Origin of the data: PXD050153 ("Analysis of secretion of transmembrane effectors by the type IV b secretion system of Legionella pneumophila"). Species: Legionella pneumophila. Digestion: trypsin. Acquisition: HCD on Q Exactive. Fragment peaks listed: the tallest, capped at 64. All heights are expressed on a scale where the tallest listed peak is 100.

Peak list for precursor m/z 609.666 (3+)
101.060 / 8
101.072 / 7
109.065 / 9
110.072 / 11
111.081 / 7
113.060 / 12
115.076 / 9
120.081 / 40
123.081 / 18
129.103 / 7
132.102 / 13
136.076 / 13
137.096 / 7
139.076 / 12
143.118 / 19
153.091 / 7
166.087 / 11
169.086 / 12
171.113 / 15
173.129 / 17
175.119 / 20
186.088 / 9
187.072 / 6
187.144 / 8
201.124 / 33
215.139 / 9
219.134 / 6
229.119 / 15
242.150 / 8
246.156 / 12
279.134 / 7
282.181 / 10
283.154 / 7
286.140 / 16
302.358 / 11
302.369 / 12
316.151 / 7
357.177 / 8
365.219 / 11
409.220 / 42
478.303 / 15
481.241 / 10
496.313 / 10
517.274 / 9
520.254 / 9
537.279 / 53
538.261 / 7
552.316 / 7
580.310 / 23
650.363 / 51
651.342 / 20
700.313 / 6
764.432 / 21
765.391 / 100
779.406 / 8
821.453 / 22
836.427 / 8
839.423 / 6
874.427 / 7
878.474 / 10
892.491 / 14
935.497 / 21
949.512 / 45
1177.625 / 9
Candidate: LTEHVALGAGLDLQYAR
Est. probability: 99%
Mods: none
Chemical formula: C81H131N23O25
Calculated mass: 1825.9686 Da
Share of listed intensity explained: 66%
Cleavages seen: 14 of 16
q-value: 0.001
Precursor neutral mass: 1825.976 Da
Order not fixed by the main ion series: L1-T2, E3-H4
Assigned peaks: imm. Q = 101.072 | imm. H = 110.072 | imm. Y = 136.076 | internal VA-CO = 143.118 | internal VA = 171.113 | y1 = 175.119 | internal GAG = 186.088 | a2 = 187.144 | internal LD-CO = 201.124 | b2 = 215.139 | internal LD = 229.119 | internal LQ = 242.150 | y2 = 246.156 | internal GLD = 286.140 | internal DLQ = 357.177 | y3 = 409.220 | b4 = 481.241 | y4-NH3 = 520.254 | y4 = 537.279 | a5 = 552.316 | b5 = 580.310 | y5 = 650.363 | b6 = 651.342 | b7 = 764.432 | y6 = 765.391 | b8 = 821.453 | y7 = 878.474 | b9 = 892.491 | y8 = 935.497 | b10 = 949.512 | b12 = 1177.625